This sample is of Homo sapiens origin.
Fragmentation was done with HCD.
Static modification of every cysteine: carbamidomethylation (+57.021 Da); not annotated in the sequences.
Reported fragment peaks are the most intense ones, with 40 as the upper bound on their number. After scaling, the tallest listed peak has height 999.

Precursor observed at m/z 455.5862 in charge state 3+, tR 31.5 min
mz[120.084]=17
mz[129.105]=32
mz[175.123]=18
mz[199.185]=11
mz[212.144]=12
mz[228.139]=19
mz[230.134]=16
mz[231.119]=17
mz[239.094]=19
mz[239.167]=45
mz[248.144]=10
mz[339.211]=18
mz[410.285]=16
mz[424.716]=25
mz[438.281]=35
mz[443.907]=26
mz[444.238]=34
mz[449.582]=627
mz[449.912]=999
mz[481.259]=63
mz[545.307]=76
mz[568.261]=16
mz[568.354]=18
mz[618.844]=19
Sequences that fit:
1. KFKLREQMER (prob. 0.60)
2. other (prob. 0.40)
Annotated peaks:
120.08 → Imm-F
449.58 → precursor-H2O+++
449.91 → precursor-NH3+++